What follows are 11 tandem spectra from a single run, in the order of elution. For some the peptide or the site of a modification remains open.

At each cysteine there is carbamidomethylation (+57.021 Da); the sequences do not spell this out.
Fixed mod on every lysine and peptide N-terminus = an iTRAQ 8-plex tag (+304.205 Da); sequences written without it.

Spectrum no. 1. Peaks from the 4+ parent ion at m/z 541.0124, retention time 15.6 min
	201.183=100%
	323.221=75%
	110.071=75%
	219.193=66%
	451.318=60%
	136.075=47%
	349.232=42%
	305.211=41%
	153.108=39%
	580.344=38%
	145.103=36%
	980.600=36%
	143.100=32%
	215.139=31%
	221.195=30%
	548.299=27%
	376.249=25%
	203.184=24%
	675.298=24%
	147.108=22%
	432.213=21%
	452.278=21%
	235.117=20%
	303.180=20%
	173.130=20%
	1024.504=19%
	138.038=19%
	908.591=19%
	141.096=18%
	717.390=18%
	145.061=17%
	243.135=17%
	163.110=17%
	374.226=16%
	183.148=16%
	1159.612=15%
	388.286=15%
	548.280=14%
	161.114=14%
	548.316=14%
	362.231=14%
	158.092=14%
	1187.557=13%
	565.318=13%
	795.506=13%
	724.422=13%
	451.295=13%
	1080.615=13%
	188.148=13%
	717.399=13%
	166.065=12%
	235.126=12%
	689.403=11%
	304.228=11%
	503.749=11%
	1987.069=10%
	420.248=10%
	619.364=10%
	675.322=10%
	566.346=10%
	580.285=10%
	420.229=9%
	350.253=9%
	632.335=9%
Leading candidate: FQHYSGYVTVNEEAGR
Confidence in the match: 0.99
Alternatives: none close
What each peak is: {"imm(H)": 110.071, "imm(Y)": 136.075, "cleaved tag": 305.211, "b2": 580.344, "y6": 675.298, "y4": 432.213, "b1": 452.278, "y3": 303.180, "b6": 1024.504, "y1-NH3": 158.092, "b7": 1187.557, "b3": 717.399, "a3": 689.403, "b6-H2O++": 503.749}

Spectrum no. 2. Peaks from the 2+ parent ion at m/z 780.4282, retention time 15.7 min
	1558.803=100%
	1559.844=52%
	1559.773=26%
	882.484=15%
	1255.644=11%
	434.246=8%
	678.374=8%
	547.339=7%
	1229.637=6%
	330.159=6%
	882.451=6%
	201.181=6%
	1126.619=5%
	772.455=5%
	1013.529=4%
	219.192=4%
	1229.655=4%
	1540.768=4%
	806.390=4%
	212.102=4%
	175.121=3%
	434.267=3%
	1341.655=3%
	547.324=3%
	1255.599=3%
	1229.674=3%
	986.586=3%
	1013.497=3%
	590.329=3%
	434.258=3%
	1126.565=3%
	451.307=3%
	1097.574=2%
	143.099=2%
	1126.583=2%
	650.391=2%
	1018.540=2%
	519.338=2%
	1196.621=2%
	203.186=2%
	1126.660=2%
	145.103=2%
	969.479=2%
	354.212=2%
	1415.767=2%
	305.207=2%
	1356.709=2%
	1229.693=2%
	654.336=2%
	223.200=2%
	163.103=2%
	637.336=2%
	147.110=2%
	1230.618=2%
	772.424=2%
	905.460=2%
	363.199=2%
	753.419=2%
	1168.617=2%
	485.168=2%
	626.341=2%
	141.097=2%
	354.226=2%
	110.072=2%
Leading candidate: ELMPGGVNSPVR
Confidence in the match: 0.90
Alternatives: none close
What each peak is: {"y9": 882.484, "b3": 678.374, "b2": 547.339, "y11": 1126.619, "y10": 1013.529, "y1": 175.121, "b1": 434.258, "a3": 650.391, "a2": 519.338, "y3-NH3": 354.212}

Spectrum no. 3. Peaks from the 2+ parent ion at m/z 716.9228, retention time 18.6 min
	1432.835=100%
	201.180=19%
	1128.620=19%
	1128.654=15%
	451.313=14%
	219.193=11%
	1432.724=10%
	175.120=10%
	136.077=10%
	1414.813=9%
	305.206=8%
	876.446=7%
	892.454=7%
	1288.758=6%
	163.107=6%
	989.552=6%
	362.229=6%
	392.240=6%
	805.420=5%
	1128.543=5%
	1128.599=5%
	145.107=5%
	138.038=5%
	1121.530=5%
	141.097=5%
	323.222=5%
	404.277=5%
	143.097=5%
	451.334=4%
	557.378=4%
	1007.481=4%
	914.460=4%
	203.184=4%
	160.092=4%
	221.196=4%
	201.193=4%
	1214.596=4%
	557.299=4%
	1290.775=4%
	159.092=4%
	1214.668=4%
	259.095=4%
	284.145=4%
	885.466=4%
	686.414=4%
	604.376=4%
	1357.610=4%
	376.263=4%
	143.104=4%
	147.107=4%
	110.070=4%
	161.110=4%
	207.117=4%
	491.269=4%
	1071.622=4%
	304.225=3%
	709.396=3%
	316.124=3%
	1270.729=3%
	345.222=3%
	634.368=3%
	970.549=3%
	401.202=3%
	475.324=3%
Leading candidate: GTGNLELVAVR
Confidence in the match: 0.90
Alternatives: none close
What each peak is: {"precursor": 1432.835, "y1": 175.120, "b7": 989.552, "b1": 362.229, "y5": 557.378, "y6": 686.414, "y10": 1071.622, "y3": 345.222, "y9": 970.549}

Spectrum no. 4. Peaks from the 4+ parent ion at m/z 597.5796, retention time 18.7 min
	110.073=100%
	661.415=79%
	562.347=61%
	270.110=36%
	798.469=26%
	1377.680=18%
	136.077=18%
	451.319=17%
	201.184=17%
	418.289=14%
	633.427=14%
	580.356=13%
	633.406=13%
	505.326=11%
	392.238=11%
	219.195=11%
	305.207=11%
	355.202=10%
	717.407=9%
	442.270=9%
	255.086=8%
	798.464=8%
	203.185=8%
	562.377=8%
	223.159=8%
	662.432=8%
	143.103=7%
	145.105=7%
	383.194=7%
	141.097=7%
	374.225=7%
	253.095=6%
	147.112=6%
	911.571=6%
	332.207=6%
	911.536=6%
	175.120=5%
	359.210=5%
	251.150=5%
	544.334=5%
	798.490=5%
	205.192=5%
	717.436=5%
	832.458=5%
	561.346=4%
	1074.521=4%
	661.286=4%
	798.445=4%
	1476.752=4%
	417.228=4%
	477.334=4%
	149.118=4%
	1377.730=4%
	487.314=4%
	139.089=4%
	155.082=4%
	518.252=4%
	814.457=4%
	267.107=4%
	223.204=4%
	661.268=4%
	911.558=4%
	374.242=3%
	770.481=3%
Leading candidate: SLGVHIVPGDLYDHEK
Confidence in the match: 0.99
Alternatives: none close
What each peak is: {"imm(H)": 110.073, "b4": 661.415, "b3": 562.347, "b5": 798.469, "y9": 1377.680, "imm(Y)": 136.077, "y1": 451.319, "y2": 580.356, "b2": 505.326, "b1": 392.238, "y3": 717.407, "y3++": 359.210, "internal-HI": 251.150, "b3-H2O": 544.334, "y10": 1476.752, "a2": 477.334, "b2-H2O": 487.314, "internal-PG": 155.082, "internal-HE": 267.107, "b6": 911.558, "a5": 770.481}

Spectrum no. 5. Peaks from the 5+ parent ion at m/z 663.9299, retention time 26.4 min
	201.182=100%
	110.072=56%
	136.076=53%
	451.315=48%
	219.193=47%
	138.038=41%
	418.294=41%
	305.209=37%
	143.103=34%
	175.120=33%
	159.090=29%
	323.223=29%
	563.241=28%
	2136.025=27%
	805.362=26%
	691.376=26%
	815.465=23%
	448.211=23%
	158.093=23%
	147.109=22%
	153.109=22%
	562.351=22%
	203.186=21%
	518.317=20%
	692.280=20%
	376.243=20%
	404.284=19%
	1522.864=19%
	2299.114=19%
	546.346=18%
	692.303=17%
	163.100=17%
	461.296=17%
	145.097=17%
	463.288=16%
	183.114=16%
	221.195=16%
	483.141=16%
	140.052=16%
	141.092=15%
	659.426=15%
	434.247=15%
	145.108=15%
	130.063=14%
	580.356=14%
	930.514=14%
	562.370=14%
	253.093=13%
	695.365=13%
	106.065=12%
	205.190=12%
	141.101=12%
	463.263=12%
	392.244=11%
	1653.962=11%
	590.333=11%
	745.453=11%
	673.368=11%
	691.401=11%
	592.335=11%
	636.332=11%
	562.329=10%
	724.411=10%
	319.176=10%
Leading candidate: SAVPLVRPHNFMHDDDYLVLEDESGR
Confidence in the match: 0.90
Alternatives: none close
What each peak is: {"imm(H)": 110.072, "imm(Y)": 136.076, "cleaved tag": 305.209, "y1": 175.120, "y5": 563.241, "b16": 2136.025, "y7": 805.362, "y4": 448.211, "y1-NH3": 158.093, "b3": 562.351, "y6": 692.280, "b11": 1522.864, "b17": 2299.114, "b2": 463.288, "b1": 392.244, "y3": 319.176}

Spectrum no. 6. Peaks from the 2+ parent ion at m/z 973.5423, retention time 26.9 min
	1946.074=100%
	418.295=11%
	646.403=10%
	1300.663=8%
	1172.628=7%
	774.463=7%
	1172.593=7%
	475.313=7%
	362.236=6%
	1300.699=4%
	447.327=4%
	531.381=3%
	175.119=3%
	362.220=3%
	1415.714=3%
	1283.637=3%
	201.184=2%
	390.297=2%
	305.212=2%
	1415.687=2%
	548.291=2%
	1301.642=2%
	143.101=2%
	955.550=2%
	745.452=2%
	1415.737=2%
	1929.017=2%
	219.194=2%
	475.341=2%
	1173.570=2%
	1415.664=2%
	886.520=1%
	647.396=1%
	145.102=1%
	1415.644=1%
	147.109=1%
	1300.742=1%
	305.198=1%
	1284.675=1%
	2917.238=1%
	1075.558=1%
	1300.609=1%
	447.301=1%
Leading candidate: ILDQPGQQTIMLER
Confidence in the match: 0.99
Alternatives: none close
What each peak is: {"b1": 418.295, "b3": 646.403, "y11": 1300.663, "b4": 774.463, "y10": 1172.593, "b2": 531.381, "y1": 175.119, "y11-NH3": 1283.637, "a1": 390.297, "cleaved tag": 305.212, "y12": 1415.687, "y4": 548.291, "y9": 1075.558}

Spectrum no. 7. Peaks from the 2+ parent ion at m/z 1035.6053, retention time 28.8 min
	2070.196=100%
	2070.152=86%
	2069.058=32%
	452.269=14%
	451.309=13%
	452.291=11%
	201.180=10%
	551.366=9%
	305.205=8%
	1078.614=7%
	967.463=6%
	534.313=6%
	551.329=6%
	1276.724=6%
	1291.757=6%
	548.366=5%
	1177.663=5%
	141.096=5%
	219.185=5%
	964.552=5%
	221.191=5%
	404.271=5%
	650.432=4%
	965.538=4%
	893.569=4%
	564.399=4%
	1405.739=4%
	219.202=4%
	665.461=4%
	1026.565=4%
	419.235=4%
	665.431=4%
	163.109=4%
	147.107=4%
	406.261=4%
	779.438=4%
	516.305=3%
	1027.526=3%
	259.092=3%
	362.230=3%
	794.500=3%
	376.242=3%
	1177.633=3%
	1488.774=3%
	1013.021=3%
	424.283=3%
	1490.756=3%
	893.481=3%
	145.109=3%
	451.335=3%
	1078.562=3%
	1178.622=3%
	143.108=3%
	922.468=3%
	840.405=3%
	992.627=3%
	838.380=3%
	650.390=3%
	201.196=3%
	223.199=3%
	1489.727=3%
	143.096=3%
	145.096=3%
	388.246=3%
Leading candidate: FVVENANVVETIK
Confidence in the match: 0.90
Alternatives: none close
What each peak is: {"b9": 1276.724, "y9": 1291.757, "b8": 1177.663, "b6": 964.552, "y5": 893.569, "y2": 564.399, "b10": 1405.739, "y3": 665.461, "y4": 794.500, "b11-H2O": 1488.774, "a1": 424.283, "b7": 1078.562, "y6": 992.627}

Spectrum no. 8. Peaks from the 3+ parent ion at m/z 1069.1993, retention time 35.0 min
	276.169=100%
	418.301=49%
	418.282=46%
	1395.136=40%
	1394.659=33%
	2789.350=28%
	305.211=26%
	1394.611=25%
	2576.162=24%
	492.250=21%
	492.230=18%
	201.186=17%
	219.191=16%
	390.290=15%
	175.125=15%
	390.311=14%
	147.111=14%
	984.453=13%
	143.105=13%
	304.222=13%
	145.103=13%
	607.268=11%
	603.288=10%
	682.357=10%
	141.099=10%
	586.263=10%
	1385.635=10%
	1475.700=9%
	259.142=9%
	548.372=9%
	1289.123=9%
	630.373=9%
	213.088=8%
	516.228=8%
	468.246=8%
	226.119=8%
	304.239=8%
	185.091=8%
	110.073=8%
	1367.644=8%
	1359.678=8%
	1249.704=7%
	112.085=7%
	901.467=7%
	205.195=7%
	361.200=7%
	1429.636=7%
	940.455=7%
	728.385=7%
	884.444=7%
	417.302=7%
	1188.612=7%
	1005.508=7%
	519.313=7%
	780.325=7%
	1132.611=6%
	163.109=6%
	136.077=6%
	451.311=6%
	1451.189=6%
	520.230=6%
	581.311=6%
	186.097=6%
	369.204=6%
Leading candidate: IPDSFRPPSNTGSGEFEVTYLDTDTR
Confidence in the match: 0.60
Alternatives: none close
What each peak is: {"y2": 276.169, "b1": 418.301, "y25++": 1394.659, "y23": 2576.162, "y4": 492.250, "y8": 984.453, "y5": 607.268, "internal-PDSFR": 603.288, "y25-H2O++": 1385.635, "y2-NH3": 259.142, "b3": 630.373, "imm(Y)": 136.077}

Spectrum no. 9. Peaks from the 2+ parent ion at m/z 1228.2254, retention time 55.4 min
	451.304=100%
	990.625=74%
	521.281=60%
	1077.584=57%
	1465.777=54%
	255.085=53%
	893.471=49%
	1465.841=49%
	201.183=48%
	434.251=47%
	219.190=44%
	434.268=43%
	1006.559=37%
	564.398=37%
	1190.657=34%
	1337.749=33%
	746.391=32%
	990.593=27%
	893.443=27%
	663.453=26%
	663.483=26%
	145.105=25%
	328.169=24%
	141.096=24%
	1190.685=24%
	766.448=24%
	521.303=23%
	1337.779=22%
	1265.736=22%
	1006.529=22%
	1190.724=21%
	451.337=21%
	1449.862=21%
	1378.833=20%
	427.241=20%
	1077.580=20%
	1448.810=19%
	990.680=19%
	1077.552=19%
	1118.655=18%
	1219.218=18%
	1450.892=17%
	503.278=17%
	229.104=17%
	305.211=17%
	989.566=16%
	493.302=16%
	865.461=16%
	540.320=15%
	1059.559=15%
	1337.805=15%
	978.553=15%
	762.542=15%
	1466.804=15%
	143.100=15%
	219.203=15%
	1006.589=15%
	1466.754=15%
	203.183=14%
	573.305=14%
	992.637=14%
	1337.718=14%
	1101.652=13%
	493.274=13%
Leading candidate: ESPQFIALFQPMVVLK
Confidence in the match: 0.99
Alternatives: none close
What each peak is: {"y6": 990.625, "b2": 521.281, "b7": 1077.584, "b10": 1465.777, "b5": 893.471, "b1": 434.251, "b6": 1006.559, "y2": 564.398, "b9": 1337.749, "b4": 746.391, "y3": 663.483, "internal-PMV": 328.169, "b8": 1190.685, "y8": 1265.736, "y10": 1449.862, "y9": 1378.833, "precursor-H2O++": 1219.218, "b2-H2O": 503.278, "cleaved tag": 305.211, "a2": 493.302, "a5": 865.461, "internal-PMVVL": 540.320, "b7-H2O": 1059.559, "a6": 978.553, "y4": 762.542, "y7-NH3": 1101.652}

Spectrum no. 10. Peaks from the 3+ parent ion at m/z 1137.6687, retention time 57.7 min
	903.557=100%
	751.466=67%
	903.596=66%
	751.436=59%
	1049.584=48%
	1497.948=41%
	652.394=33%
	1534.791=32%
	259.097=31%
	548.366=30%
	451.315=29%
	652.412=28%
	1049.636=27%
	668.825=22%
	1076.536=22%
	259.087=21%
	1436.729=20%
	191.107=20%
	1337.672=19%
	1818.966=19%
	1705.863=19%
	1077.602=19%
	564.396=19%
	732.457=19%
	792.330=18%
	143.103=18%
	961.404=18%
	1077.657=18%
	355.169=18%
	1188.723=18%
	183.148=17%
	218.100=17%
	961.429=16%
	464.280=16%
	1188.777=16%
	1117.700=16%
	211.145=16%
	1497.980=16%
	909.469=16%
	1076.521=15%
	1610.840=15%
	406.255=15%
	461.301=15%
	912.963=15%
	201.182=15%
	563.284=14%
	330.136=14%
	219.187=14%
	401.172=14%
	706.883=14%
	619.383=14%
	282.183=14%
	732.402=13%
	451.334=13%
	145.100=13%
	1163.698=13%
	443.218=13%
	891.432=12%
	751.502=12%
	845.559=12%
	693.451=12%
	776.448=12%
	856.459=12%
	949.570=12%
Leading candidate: TVFVPTGASFTSETIAPLVATLPLEIK
Confidence in the match: 0.90
Alternatives: none close
What each peak is: {"b4": 751.466, "y5": 903.596, "y11": 1497.948, "b3": 652.394, "y1": 451.315, "b8": 1077.602, "y2": 564.396, "y8": 1188.723, "y7": 1117.700, "b13-H2O": 1610.840, "b1": 406.255, "y3": 693.451, "b6": 949.570}

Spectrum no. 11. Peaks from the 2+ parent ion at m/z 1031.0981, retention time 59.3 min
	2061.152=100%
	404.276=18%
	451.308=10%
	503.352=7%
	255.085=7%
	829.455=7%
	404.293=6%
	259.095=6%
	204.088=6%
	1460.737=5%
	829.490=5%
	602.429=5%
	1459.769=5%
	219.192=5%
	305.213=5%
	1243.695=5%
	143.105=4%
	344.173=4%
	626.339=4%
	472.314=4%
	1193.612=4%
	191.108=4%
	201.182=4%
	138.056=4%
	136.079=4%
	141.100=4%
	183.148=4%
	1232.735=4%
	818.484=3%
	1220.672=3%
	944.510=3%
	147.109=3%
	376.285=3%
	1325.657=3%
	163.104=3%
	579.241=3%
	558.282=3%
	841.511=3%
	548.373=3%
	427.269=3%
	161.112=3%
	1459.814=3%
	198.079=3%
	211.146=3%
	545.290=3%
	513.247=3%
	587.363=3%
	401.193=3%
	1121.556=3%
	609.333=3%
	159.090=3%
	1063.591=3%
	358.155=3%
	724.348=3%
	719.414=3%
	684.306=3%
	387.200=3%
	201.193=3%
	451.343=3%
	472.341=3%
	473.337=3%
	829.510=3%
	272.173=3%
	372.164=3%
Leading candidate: VVVSESLVDIEDAILR
Confidence in the match: 0.90
Alternatives: none close
What each peak is: {"b1": 404.276, "b2": 503.352, "y15++": 829.455, "y7": 829.490, "b3": 602.429, "y13": 1459.769, "cleaved tag": 305.213, "y11": 1243.695, "b5": 818.484, "y8": 944.510, "a1": 376.285}

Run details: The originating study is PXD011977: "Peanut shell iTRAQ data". This one is from Arachis hypogaea. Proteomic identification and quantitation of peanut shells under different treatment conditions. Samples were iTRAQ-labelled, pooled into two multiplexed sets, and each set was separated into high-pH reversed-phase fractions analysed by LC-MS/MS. Experimental condition: run type: fraction series; material: shell; extract: high-pH reversed-phase peptide fraction; itraq channels: mixed treatment conditions. The proteins were cleaved with trypsin. Tandem mass spectra were obtained on TripleTOF 5600.